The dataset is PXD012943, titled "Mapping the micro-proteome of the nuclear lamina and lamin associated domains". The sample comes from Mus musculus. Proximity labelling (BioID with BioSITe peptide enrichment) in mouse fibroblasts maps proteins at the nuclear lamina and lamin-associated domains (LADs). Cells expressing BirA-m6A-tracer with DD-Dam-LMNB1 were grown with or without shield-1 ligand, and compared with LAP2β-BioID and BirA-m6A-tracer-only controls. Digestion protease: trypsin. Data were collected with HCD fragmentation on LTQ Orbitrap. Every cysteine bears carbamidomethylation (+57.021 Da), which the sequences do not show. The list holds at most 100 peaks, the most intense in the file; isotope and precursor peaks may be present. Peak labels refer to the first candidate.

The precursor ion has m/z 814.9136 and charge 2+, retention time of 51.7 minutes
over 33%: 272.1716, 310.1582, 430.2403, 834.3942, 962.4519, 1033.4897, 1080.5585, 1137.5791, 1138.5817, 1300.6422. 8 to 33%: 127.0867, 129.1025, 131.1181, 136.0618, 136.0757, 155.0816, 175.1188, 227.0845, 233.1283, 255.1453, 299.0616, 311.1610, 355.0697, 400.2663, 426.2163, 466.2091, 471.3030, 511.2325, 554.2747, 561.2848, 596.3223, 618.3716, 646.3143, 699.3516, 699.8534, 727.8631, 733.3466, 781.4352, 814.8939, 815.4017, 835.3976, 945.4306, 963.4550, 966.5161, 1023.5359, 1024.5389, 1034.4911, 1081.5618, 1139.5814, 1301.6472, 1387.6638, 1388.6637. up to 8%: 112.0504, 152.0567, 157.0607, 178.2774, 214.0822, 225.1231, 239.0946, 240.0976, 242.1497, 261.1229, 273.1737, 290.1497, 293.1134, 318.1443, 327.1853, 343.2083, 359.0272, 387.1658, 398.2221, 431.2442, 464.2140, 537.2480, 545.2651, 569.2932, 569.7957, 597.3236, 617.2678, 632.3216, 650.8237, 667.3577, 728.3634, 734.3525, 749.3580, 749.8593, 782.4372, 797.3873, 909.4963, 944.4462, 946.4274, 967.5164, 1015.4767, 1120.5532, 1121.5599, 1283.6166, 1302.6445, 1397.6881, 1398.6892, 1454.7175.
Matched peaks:
y1 +R: 175.1188
y2 +P: 272.1716
y3 +A: 343.2083
y4 +S: 430.2403
y5 +D: 545.2651
y6 +T: 646.3143
y7 +S: 733.3466
y8 +T: 834.3942
y9 +Q: 962.4519
y10 +A: 1033.4897
y11 +K[Biotin]: 1387.6638
b2 +LQ: 242.1497
b3 +K[Biotin]: 596.3223
b4 +A: 667.3577
y2-NH3: 255.1453
y9-H2O: 944.4462
y9-NH3: 945.4306
y10-H2O: 1015.4767
y12-H2O++: 749.3580
b2-NH3: 225.1231
QK[Biotin]A internal: 554.2747
y2 isotope: 273.1737
y4 isotope: 431.2442
b3 isotope: 597.3236
y7 isotope: 734.3525
y12-H2O++ isotope: 749.8593
y8 isotope: 835.3976
y9-NH3 isotope: 946.4274
y9 isotope: 963.4550
y10 isotope: 1034.4911
y11 isotope: 1388.6637
First choice: LQK[Biotin]AQTSTDSAPR
Probability correct: 0.90
PTMs: biotinylation on K3 | Elemental formula: C67H113N21O24S | Monoisotopic mass: 1627.7988 Da | Mass error: +8.5 ppm | Matched intensity: 36% | Protein match: SURP and G-patch domain-containing protein 1 (Sugp1, Q8CH02) | Residues: 95-107 | Organism: Mus musculus